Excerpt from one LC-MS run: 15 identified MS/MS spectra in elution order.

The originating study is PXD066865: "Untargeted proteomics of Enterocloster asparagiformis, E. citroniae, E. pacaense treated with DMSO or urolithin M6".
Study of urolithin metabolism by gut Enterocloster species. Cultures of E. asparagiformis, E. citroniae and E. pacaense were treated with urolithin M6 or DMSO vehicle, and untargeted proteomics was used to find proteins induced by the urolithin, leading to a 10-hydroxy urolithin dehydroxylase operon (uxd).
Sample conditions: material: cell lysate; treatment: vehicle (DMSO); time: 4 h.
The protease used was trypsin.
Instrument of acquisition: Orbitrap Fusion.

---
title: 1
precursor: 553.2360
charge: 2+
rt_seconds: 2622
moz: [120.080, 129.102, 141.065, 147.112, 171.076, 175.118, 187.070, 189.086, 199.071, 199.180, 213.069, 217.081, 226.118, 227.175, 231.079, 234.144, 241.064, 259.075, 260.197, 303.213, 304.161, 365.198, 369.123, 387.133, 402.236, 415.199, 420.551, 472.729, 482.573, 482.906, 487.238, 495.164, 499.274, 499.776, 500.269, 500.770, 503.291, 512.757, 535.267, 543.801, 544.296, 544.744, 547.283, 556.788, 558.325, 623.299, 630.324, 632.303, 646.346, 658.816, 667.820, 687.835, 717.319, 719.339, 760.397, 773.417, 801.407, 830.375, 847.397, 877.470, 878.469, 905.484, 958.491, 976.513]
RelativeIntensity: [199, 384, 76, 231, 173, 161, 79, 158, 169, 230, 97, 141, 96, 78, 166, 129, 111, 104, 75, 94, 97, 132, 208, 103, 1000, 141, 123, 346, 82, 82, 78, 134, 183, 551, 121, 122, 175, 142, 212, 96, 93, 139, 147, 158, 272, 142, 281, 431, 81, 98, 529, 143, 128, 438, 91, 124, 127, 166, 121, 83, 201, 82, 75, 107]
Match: C[+58.0055]PQC[+58.0055]GVPASK 90%
Annotation:
* 402.236 = y4
* 719.339 = y7
* 129.102 = y1-H2O
* 472.729 = y9^2
* 558.325 = y6
* 147.112 = y1
* 369.123 = b3-H2O
* 830.375 = y8-NH3
* 231.079 = a2
* 415.199 = y8-H2O^2
* 234.144 = y2
* 847.397 = y8
* 241.064 = b2-H2O
* 259.075 = b2
* 387.133 = b3

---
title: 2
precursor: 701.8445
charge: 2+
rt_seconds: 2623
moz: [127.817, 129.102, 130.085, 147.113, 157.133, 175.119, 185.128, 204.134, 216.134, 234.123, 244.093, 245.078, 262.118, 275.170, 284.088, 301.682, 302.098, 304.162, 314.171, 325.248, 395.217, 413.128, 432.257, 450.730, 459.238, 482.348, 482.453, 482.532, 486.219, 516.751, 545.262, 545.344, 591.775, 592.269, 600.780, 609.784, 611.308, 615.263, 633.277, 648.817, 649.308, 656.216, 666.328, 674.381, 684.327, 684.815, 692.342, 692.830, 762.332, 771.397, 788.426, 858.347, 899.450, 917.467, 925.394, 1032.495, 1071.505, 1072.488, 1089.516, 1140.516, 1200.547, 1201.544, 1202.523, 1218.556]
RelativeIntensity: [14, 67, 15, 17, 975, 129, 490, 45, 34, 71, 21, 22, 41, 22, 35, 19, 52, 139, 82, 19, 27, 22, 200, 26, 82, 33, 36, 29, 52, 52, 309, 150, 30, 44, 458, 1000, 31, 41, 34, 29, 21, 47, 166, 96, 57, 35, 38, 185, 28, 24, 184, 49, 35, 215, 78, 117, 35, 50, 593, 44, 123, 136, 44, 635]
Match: AIEGDENEIKER 99%
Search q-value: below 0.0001
Annotation:
* 609.784 = y10^2
* 157.133 = a2
* 1218.556 = y10
* 1089.516 = y9
* 185.128 = b2
* 600.780 = y10-H2O^2
* 545.262 = y9^2
* 917.467 = y7
* 432.257 = y3
* 788.426 = y6
* 666.328 = y11^2
* 545.344 = y4
* 304.162 = y2
* 1201.544 = y10-H2O 13C
* 175.119 = y1
* 1200.547 = y10-H2O
* 1032.495 = y8
* 674.381 = y5
* 314.171 = b3
* 459.238 = y7^2
* 516.751 = y8^2
* 486.219 = b5
* 302.098 = internal EGD
* 1072.488 = y9-NH3
* 858.347 = b8
* 615.263 = b6
* 1071.505 = y9-H2O
* 899.450 = y7-H2O
* 284.088 = internal EGD-H2O
* 771.397 = y6-NH3
* 245.078 = internal DE
* 244.093 = internal EN

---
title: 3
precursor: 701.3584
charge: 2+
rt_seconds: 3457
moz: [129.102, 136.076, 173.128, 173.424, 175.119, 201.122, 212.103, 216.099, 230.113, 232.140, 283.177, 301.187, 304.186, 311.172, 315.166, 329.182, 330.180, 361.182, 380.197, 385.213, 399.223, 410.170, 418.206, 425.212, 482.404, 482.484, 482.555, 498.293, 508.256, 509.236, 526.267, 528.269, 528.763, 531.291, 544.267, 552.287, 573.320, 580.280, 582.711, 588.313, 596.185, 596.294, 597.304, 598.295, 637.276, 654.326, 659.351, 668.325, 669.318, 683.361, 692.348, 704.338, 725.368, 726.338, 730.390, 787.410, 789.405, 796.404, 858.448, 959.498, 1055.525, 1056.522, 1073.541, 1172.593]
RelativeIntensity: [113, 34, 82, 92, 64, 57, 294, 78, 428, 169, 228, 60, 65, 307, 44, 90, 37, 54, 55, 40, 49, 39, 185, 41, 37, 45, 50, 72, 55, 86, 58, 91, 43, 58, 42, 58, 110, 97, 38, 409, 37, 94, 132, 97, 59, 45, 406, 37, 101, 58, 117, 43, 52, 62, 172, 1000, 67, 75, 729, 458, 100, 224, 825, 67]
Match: GATVNTAGAAGLGEGR 99%
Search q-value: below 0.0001; Source protein: UDP-N-acetyl-alpha-D-muramoyl-L-alanyl-L-glutamate epimerase (murL, C0CVT7); Residues: 200-215
Annotation:
* 787.410 = y9
* 1073.541 = y12
* 858.448 = y10
* 959.498 = y11
* 230.113 = b3
* 588.313 = y6
* 659.351 = y7
* 311.172 = b4-H2O
* 212.103 = b3-H2O
* 1056.522 = y12-NH3
* 418.206 = y4
* 730.390 = y8
* 232.140 = y2
* 597.304 = b7-H2O
* 692.348 = precursor-H2O^2
* 1055.525 = y12-H2O
* 598.295 = b7-NH3
* 528.269 = y12-H2O^2
* 329.182 = b4
* 173.128 = internal TV-CO
* 216.099 = internal NT
* 796.404 = b10-H2O
* 1172.593 = y13
* 175.119 = y1
* 726.338 = b9-NH3
* 301.187 = a4
* 531.291 = y5
* 526.267 = b6-H2O
* 201.122 = internal TV
* 361.182 = y3
* 725.368 = b9-H2O
* 654.326 = b8-H2O
* 315.166 = internal TVN
* 528.763 = y12-NH3^2
* 544.267 = b6
* 425.212 = b5-H2O

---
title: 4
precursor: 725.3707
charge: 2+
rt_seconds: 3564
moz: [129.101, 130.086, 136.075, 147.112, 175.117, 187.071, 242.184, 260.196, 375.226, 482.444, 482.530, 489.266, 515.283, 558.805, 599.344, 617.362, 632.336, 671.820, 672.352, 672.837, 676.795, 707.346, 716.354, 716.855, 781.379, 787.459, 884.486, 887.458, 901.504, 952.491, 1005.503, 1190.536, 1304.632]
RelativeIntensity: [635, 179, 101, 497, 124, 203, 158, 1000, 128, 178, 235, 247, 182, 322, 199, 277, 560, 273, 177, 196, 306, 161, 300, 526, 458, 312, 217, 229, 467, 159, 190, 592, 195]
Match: GEFSQNGIKNDLK 99%
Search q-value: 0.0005; Source protein: Peptidyl-prolyl cis-trans isomerase (CLOSTASPAR_05543, C0D8E5); Residues: 74-86
Annotation:
* 260.196 = y2
* 129.101 = y1-H2O
* 1190.536 = b11
* 632.336 = y11^2
* 716.855 = precursor-NH3^2
* 147.112 = y1
* 901.504 = y8
* 558.805 = y10^2
* 787.459 = y7
* 716.354 = precursor-H2O^2
* 617.362 = y5
* 489.266 = y4
* 884.486 = y8-NH3
* 187.071 = b2
* 599.344 = y5-H2O
* 515.283 = y9^2
* 130.086 = y1-NH3
* 242.184 = y2-H2O
* 375.226 = y3

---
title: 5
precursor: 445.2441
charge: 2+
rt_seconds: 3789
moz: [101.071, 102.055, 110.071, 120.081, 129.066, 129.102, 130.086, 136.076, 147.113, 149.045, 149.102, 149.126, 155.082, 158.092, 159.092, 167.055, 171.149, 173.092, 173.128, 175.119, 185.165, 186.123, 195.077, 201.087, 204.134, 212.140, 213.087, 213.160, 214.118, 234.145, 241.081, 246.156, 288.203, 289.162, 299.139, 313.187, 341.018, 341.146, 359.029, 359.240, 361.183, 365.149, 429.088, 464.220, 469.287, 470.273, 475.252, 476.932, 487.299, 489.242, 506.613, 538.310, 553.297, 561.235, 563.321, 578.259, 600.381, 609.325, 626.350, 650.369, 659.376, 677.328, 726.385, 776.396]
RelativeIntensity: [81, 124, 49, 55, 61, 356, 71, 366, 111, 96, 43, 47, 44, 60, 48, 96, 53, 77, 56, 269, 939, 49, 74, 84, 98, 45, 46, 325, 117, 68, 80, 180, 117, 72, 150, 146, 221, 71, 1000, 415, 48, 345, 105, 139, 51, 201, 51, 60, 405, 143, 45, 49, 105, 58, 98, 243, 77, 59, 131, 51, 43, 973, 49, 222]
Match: IVVNVC[+58.0055]GK 90%
Source protein: Dihydroorotate dehydrogenase (pyrD, C0D4A7); Residues: 104-111
Annotation:
* 677.328 = y6
* 185.165 = a2
* 129.102 = y1-H2O
* 365.149 = y3
* 213.160 = b2
* 578.259 = y5
* 776.396 = y7
* 313.187 = internal VVN
* 464.220 = y4
* 147.113 = y1
* 204.134 = y2
* 130.086 = y1-NH3
* 561.235 = y5-NH3
* 186.123 = y2-H2O

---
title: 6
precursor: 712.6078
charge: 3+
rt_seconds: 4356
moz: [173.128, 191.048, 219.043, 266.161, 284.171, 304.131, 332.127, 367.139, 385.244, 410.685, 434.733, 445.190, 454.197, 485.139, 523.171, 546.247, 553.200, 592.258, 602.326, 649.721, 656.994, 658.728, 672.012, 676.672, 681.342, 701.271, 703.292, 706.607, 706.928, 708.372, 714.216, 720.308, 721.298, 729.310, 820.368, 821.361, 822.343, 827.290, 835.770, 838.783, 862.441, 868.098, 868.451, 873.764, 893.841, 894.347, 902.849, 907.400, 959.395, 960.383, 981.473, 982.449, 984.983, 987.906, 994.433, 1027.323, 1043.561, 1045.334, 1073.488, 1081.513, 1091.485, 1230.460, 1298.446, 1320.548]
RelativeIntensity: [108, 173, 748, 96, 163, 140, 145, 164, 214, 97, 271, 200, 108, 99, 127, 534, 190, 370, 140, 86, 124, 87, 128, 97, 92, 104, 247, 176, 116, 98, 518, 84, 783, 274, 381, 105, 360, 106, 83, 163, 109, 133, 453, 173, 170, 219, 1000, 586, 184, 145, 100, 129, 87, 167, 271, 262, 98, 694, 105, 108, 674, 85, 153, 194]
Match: C[+58.0055]GIC[+58.0055]GEHGGDPSSVEFC[+58.0055]HK 90%
Annotation:
* 902.849 = y16^2
* 721.298 = y5
* 219.043 = b2
* 1045.334 = b10
* 1091.485 = y9
* 907.400 = y7
* 546.247 = y9^2
* 820.368 = y6
* 592.258 = y4
* 822.343 = y15^2
* 729.310 = y13^2
* 994.433 = y8
* 1027.323 = b10-H2O
* 703.292 = y5-H2O
* 894.347 = y16-NH3^2
* 445.190 = y3
* 1320.548 = y12
* 959.395 = y17^2
* 706.607 = precursor-H2O^3
* 191.048 = a2
* 893.841 = y16-H2O^2
* 987.906 = y18^2
* 367.139 = internal HGGD
* 284.171 = y2
* 1298.446 = b13-H2O
* 332.127 = b3
* 304.131 = a3
* 523.171 = b10^2
* 706.928 = precursor-NH3^3
* 454.197 = y7^2
* 1073.488 = y9-H2O
* 410.685 = y6^2
* 266.161 = y2-H2O
* 658.728 = b13^2
* 649.721 = b13-H2O^2
* 720.308 = y13-H2O^2

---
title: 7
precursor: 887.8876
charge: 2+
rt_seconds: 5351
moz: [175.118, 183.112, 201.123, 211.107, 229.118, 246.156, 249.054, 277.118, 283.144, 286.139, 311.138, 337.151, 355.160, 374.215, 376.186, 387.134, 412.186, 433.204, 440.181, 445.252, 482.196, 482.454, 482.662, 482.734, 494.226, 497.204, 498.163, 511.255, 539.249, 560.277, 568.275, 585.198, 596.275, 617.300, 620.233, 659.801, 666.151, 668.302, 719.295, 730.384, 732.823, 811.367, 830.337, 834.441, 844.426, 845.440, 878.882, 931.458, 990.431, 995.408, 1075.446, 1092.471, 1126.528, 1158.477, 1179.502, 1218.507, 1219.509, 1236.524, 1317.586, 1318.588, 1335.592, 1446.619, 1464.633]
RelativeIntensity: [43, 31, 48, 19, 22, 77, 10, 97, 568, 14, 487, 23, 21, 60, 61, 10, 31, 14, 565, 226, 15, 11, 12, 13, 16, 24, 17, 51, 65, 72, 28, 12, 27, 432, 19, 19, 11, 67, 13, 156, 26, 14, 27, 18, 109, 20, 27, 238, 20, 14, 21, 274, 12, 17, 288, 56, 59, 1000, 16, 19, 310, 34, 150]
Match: YFEVGSC[+58.0055]SNLGDAQAR 90%
Annotation:
* 1236.524 = y12
* 283.144 = a2
* 440.181 = b3
* 311.138 = b2
* 617.300 = y6
* 1335.592 = y13
* 1179.502 = y11
* 1092.471 = y10
* 931.458 = y9
* 445.252 = y4
* 730.384 = y7
* 1464.633 = y14
* 844.426 = y8
* 277.118 = internal FE
* 246.156 = y2
* 560.277 = y5
* 668.302 = y13^2
* 539.249 = b4
* 376.186 = internal FEV
* 374.215 = y3
* 1219.509 = y12-NH3
* 1218.507 = y12-H2O
* 511.255 = a4
* 201.123 = internal EV-CO
* 175.118 = y1
* 1446.619 = y14-H2O
* 412.186 = a3
* 568.275 = a5
* 596.275 = b5
* 878.882 = precursor-H2O^2
* 732.823 = y14^2
* 229.118 = internal EV
* 1075.446 = y10-NH3
* 1318.588 = y13-H2O 13C
* 211.107 = internal EV-H2O
* 1158.477 = b10
* 1317.586 = y13-H2O
* 286.139 = internal EVG
* 249.054 = internal SC[+58.0055]

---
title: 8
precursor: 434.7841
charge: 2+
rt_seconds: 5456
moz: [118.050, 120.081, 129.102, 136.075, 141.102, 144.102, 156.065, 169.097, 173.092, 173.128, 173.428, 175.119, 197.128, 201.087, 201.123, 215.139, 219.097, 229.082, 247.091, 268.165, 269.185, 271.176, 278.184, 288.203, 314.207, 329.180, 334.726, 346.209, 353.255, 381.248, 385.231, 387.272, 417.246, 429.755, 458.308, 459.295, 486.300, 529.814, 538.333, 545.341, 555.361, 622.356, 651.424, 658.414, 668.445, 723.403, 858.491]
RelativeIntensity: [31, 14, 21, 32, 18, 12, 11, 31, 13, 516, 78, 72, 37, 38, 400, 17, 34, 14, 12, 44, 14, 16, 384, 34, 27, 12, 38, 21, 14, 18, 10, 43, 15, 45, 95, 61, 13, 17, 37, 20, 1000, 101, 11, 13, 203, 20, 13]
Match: SIIPAVIR 99%
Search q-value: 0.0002; Source protein: Glutamine synthetase III (WMQ36_03220, A0ABV1D2E9); Residues: 593-600
Annotation:
* 555.361 = y5
* 173.128 = a2
* 201.123 = b2
* 278.184 = y5^2
* 668.445 = y6
* 458.308 = y4
* 175.119 = y1
* 268.165 = internal PAV
* 387.272 = y3
* 334.726 = y6^2
* 538.333 = y5-NH3
* 288.203 = y2
* 169.097 = internal PA
* 314.207 = b3
* 381.248 = internal IPAV
* 141.102 = internal PA-CO
* 271.176 = y2-NH3
* 651.424 = y6-NH3

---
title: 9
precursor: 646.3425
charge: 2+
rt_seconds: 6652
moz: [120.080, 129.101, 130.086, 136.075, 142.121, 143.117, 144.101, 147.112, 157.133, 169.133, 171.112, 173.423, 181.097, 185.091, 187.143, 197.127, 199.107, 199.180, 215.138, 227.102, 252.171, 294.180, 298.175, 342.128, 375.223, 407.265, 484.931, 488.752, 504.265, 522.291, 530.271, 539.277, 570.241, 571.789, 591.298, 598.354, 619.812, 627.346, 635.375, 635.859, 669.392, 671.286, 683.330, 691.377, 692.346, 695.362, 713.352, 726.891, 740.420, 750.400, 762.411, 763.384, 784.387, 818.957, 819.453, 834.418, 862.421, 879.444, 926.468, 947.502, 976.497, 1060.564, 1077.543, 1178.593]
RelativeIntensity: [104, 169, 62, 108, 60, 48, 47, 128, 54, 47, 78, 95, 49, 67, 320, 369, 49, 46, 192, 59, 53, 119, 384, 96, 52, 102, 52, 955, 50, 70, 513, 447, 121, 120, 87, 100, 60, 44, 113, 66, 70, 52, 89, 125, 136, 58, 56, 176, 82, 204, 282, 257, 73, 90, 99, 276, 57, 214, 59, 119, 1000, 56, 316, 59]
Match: LTTPEDIDIFK 99%
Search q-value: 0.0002; Source protein: 2-C-methyl-D-erythritol 4-phosphate cytidylyltransferase (ABID13_002328, A0ABV2FXC6); Residues: 214-224
Annotation:
* 976.497 = y8
* 488.752 = y8^2
* 530.271 = y9-H2O^2
* 539.277 = y9^2
* 298.175 = b3-H2O
* 197.127 = b2-H2O
* 187.143 = a2
* 1077.543 = y9
* 879.444 = y7
* 750.400 = y6
* 215.138 = b2
* 129.101 = y1-H2O
* 147.112 = y1
* 570.241 = internal PEDID
* 294.180 = y2
* 635.375 = y5
* 120.080 = imm(F)
* 407.265 = y3
* 342.128 = internal PED
* 171.112 = internal TP-CO
* 522.291 = y4
* 130.086 = y1-NH3
* 227.102 = internal PE
* 1178.593 = y10
* 862.421 = y7-NH3
* 181.097 = internal TP-H2O
* 199.107 = internal TP

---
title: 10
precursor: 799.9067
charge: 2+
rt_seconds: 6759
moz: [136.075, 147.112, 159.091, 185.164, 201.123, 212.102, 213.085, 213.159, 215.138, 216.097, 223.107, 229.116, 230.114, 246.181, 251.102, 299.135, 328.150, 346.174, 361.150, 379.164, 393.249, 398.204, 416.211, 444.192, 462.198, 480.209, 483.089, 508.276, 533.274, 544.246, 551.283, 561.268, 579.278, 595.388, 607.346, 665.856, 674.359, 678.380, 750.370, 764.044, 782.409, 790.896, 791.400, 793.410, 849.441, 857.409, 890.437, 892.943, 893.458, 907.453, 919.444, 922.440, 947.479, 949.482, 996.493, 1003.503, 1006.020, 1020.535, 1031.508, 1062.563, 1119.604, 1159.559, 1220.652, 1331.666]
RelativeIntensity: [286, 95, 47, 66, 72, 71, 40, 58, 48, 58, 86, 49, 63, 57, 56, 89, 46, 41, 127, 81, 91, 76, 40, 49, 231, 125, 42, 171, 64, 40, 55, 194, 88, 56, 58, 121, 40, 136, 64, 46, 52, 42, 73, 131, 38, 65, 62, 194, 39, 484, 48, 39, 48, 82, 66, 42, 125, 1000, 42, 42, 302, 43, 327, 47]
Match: YSQTVLNDAVDFVK 99%
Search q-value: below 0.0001; Source protein: Acetolactate synthase (ilvB, C0CZM6); Residues: 481-494
Annotation:
* 1020.535 = y9
* 907.453 = y8
* 1220.652 = y11
* 1119.604 = y10
* 136.075 = imm(Y)
* 462.198 = b4-H2O
* 561.268 = b5-H2O
* 508.276 = y4
* 678.380 = y6
* 793.410 = y7
* 361.150 = b3-H2O
* 480.209 = b4
* 665.856 = y12-H2O^2
* 147.112 = y1
* 393.249 = y3
* 579.278 = b5
* 223.107 = a2
* 379.164 = b3
* 791.400 = precursor-NH3^2
* 201.123 = internal TV
* 212.102 = internal QT-H2O
* 185.164 = internal VL-CO
* 230.114 = internal QT
* 607.346 = y5
* 213.159 = internal VL
* 216.097 = internal SQ
* 246.181 = y2
* 251.102 = b2
* 551.283 = a5
* 1003.503 = y9-NH3
* 790.896 = precursor-H2O^2
* 416.211 = internal SQTV

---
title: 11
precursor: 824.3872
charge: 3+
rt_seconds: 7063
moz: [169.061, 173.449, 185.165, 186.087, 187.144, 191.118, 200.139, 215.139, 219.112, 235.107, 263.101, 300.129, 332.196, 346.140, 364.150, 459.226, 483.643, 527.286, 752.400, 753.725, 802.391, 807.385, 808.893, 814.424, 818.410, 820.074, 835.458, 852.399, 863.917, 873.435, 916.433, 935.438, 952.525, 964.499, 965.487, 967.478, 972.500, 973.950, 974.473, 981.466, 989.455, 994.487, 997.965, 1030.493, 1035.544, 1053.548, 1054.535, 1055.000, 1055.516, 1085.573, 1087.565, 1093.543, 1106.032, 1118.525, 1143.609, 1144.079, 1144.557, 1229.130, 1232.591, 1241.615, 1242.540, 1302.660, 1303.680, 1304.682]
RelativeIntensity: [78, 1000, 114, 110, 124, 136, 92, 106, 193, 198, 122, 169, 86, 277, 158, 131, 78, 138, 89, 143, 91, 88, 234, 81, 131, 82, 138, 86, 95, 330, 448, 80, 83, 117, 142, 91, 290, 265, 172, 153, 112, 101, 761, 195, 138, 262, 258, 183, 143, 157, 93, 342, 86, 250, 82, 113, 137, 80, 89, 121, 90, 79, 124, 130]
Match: DFTIYSQGGEAAIHYLNEEGTR 90%
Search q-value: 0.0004; Source protein: Diaminopimelate epimerase (dapF, A0A3E2VQ41); Residues: 94-115
Annotation:
* 997.965 = y18^2
* 916.433 = y17^2
* 346.140 = b3-H2O
* 1118.525 = y9
* 808.893 = y15^2
* 235.107 = a2
* 364.150 = b3
* 981.466 = y8
* 818.410 = y7
* 459.226 = b4-H2O
* 263.101 = b2
* 989.455 = y18-NH3^2
* 863.917 = y16-H2O^2
* 1302.660 = y11

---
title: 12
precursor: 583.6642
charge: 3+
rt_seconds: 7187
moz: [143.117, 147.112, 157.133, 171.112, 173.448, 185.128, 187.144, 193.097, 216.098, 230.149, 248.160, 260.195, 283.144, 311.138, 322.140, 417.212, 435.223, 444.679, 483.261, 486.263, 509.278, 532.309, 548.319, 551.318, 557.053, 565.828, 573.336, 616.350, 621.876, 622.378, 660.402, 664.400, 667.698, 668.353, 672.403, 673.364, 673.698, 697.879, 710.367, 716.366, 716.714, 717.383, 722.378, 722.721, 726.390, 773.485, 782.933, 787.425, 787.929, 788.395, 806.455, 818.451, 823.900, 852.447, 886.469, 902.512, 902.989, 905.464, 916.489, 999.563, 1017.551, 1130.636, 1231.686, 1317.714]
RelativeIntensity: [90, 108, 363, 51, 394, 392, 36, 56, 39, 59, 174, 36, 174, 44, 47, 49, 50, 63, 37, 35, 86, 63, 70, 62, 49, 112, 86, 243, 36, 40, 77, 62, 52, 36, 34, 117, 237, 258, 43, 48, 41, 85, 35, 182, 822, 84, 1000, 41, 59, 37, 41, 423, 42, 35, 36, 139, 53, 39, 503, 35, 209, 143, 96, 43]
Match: IALGYTLDEIKNAVTK 99%
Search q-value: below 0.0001
Annotation:
* 782.933 = y14^2
* 726.390 = y13^2
* 818.451 = y15^2
* 185.128 = b2
* 157.133 = a2
* 697.879 = y12^2
* 616.350 = y11^2
* 1017.551 = y9
* 248.160 = y2
* 1130.636 = y10
* 565.828 = y10^2
* 147.112 = y1
* 1231.686 = y11
* 143.117 = internal LG-CO
* 509.278 = y9^2
* 717.383 = y13-H2O^2
* 773.485 = y7
* 660.402 = y6
* 532.309 = y5
* 230.149 = y2-H2O
* 171.112 = internal LG
* 435.223 = internal LGYT
* 322.140 = internal GYT

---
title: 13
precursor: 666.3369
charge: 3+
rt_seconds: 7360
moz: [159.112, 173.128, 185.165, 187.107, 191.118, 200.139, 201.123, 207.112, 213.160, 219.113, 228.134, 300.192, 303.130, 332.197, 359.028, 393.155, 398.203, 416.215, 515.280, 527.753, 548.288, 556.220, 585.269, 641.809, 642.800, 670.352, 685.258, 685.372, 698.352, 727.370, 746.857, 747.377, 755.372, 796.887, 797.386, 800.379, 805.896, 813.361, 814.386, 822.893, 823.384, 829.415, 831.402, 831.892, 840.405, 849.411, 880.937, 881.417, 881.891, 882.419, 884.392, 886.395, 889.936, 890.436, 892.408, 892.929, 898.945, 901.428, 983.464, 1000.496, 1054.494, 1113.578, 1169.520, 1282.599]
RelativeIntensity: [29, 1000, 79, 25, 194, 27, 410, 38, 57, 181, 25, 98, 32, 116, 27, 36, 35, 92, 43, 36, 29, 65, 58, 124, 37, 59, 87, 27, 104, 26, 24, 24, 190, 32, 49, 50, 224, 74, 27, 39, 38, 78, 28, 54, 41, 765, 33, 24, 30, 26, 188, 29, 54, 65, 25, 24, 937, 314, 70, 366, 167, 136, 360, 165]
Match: SIVSTNLIDAVAKEYGC[+58.0055]R 90%
Source protein: Phosphoglucomutase (ABID13_002388, A0A3E2VC02); Residues: 357-374
Annotation:
* 173.128 = a2
* 898.945 = y16^2
* 849.411 = y15^2
* 201.123 = b2
* 1169.520 = y10
* 805.896 = y14^2
* 755.372 = y13^2
* 884.392 = y7
* 1054.494 = y9
* 1282.599 = y11
* 641.809 = y11^2
* 698.352 = y12^2
* 300.192 = b3
* 416.215 = internal STNL
* 685.258 = y5
* 185.165 = internal IV-CO
* 813.361 = y6
* 983.464 = y8
* 556.220 = y4
* 890.436 = y16-NH3^2
* 585.269 = y10^2
* 213.160 = internal IV
* 889.936 = y16-H2O^2
* 797.386 = y14-NH3^2
* 840.405 = y15-H2O^2
* 393.155 = y3
* 527.753 = y9^2
* 303.130 = internal STN
* 796.887 = y14-H2O^2
* 159.112 = internal VS-CO
* 200.139 = internal AK
* 228.134 = internal NL
* 187.107 = internal VS
* 746.857 = y13-NH3^2

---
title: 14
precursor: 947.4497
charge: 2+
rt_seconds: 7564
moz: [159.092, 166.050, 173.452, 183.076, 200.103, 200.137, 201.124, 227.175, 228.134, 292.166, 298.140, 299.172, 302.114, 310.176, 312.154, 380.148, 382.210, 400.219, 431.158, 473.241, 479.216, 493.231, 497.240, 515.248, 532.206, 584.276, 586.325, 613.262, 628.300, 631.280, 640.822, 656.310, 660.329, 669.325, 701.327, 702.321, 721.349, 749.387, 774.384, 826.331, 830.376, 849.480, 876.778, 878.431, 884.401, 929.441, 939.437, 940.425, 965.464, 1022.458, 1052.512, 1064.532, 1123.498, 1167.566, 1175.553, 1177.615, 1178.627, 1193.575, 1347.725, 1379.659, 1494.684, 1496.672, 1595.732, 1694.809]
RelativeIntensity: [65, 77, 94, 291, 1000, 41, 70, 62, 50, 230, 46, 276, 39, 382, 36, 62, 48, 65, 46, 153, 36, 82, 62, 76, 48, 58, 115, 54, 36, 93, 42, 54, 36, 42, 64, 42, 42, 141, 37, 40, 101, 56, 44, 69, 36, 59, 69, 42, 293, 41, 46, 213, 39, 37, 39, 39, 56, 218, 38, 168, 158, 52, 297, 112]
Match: AQVTDWEVSEYLYKY 99%
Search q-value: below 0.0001
Annotation:
* 200.103 = b2
* 310.176 = y2
* 1595.732 = y12
* 965.464 = y7
* 183.076 = b2-NH3
* 299.172 = b3
* 292.166 = y2-H2O
* 1193.575 = y9
* 1064.532 = y8
* 1379.659 = y10
* 1494.684 = y11
* 473.241 = y3
* 749.387 = y5
* 586.325 = y4
* 1694.809 = y13
* 830.376 = b7
* 493.231 = internal SEYL
* 515.248 = b5
* 201.124 = internal VT
* 878.431 = y6
* 400.219 = b4
* 159.092 = imm(W)
* 701.327 = b6
* 497.240 = b5-H2O
* 380.148 = internal SEY
* 929.441 = b8
* 228.134 = internal QV
* 532.206 = internal TDWE
* 382.210 = b4-H2O
* 431.158 = internal DWE
* 302.114 = internal DW
* 479.216 = internal VSEY

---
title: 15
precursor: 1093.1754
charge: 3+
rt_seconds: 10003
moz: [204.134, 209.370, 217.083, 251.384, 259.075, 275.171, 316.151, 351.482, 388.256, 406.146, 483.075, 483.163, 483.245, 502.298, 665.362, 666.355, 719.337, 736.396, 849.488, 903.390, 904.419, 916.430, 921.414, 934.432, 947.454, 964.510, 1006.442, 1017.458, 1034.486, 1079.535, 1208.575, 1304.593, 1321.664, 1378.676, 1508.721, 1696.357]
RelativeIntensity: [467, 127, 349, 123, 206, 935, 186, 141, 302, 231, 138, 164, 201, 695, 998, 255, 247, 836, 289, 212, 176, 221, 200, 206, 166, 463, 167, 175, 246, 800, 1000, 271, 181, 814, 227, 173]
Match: TDVPC[+58.0055]FSLLNTATGEYEGLEDDLAYNIAGK 90%
Source protein: ABC transporter, substrate-binding protein, family 3 (CLOSTASPAR_00467, C0CU18); Residues: 81-110
Annotation:
* 1208.575 = y11
* 665.362 = y6
* 275.171 = y3
* 736.396 = y7
* 1378.676 = y13
* 1079.535 = y10
* 502.298 = y5
* 204.134 = y2
* 964.510 = y9
* 217.083 = b2
* 388.256 = y4
* 849.488 = y8
* 1034.486 = b9
* 406.146 = internal PC[+58.0055]F
* 903.390 = b8-H2O
* 259.075 = internal PC[+58.0055]
* 921.414 = b8
* 316.151 = b3
* 1321.664 = y12